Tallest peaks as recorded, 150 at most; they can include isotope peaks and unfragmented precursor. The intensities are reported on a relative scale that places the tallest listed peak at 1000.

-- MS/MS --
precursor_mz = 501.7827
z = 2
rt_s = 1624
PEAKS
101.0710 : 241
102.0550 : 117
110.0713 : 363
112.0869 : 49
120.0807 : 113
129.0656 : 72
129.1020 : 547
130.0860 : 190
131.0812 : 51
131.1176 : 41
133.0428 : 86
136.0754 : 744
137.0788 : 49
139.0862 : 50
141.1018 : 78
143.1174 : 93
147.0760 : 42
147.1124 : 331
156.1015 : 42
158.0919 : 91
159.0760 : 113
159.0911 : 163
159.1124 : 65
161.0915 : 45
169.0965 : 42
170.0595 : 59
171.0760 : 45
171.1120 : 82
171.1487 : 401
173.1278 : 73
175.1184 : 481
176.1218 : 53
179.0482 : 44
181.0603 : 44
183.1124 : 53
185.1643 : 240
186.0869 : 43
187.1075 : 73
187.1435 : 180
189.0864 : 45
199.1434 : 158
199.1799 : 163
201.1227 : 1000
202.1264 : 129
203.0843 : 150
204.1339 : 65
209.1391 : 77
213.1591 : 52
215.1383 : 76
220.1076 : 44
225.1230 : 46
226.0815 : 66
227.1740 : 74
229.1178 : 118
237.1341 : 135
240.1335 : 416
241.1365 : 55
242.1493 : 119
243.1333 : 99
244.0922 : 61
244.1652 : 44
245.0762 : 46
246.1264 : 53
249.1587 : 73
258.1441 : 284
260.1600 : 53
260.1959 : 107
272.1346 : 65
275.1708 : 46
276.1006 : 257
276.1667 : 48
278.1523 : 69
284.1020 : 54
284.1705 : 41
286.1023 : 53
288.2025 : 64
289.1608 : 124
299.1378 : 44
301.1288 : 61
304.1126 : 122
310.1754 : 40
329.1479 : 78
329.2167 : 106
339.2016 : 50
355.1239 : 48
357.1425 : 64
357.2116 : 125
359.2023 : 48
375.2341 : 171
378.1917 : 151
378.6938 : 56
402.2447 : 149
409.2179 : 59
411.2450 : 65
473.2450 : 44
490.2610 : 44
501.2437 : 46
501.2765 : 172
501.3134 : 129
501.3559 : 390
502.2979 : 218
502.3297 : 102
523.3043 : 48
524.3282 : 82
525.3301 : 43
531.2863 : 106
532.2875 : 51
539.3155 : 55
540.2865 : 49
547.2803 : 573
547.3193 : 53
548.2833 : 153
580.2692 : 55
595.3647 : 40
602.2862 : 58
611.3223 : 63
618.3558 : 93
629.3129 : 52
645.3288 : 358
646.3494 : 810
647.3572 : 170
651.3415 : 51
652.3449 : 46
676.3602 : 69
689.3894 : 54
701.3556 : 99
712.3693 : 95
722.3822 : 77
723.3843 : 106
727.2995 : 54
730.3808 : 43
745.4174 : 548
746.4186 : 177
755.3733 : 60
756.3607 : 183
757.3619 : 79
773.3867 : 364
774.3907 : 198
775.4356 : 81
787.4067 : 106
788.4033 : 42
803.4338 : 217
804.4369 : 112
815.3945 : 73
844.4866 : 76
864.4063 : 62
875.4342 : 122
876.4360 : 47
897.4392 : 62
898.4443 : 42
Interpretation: ASVVVGDVTR (99%)
Modifications: none; Chemical formula: C42H75N13O15; Error: +0.3 ppm; Intensity explained: 24%; Bonds covered: 8 of 9; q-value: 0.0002; Source protein: 3-hydroxyanthranilate 3,4-dioxygenase (LOC116305843, A0A6P8IX06); Order not shown by the fragments: A1-S2
Labelled peaks: 646.3494 y(6), 547.2803 y(5), 745.4174 y(7), 175.1184 y(1), 240.1335 b(3)-H2O, 258.1441 b(3), 746.4186 y(7) 13C, 375.2341 y(3), 647.3572 y(6) 13C, 548.2833 y(5) 13C, 357.2116 b(4), 159.0760 b(2), 329.2167 a(4), 158.0919 y(1)-NH3, 844.4866 y(8), 241.1365 b(3)-H2O 13C, 176.1218 y(1) 13C, 131.0812 a(2), 339.2016 b(4)-H2O, 112.0869 R-NH3 immonium, 276.1667 y(2), 490.2610 y(4)

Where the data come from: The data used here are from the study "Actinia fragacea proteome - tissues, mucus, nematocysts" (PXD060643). The material is from Actinia fragacea. Recorded for this sample: material: nematocysts; extract: SDT buffer protein extract, trypsin digest. The peptides result from digestion with trypsin. Spectra from Q Exactive HF.